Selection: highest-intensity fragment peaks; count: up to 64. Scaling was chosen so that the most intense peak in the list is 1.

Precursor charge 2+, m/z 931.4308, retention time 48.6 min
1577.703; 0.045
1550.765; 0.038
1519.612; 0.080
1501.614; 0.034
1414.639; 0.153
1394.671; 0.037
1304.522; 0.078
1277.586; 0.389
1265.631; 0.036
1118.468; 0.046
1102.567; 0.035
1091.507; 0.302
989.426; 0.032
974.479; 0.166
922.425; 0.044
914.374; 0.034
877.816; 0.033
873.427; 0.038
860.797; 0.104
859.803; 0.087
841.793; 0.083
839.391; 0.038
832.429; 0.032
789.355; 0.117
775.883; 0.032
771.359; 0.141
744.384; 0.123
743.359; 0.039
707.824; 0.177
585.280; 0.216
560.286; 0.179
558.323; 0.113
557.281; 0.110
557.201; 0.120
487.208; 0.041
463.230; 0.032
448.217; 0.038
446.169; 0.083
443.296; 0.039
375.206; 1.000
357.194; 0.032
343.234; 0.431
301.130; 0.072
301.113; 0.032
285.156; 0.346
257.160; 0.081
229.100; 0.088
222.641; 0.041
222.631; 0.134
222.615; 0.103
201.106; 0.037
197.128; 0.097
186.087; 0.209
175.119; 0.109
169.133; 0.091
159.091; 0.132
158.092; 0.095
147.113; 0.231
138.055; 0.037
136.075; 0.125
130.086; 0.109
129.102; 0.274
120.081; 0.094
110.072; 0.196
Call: NAVYHWSMEGESQPVK - secure, 99%
Molecular formula: C82H120N22O26S; Theoretical neutral mass: 1860.8465 Da; Share of listed intensity explained: 62%; Protein match: Clathrin heavy chain 1 (CLTC, Q00610)
Interpreted peaks: 110.072 = imm. H; 129.102 = y1-H2O; 130.086 = y1-NH3; 136.075 = imm. Y; 147.113 = y1; 158.092 = a2; 159.091 = imm. W; 169.133 = internal-PV-CO; 186.087 = b2; 197.128 = internal-PV; 257.160 = a3; 285.156 = b3; 301.130 = internal-YH; 343.234 = y3; 448.217 = b4; 487.208 = internal-YHW; 557.281 = a5; 558.323 = y5; 585.280 = b5; 707.824 = y12++; 743.359 = a6; 744.384 = y7; 771.359 = b6; 789.355 = y13++; 873.427 = y8; 922.425 = p-H2O++; 989.426 = b8; 1091.507 = y10; 1118.468 = b9; 1277.586 = y11; 1304.522 = b11; 1414.639 = y12; 1501.614 = b13-H2O; 1519.612 = b13; 1577.703 = y13

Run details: Sample source (organism): Homo sapiens. Sample conditions: material: kidney tissue; method: LC-MS/MS, Q Exactive HF. Fragmentation was carried out by HCD.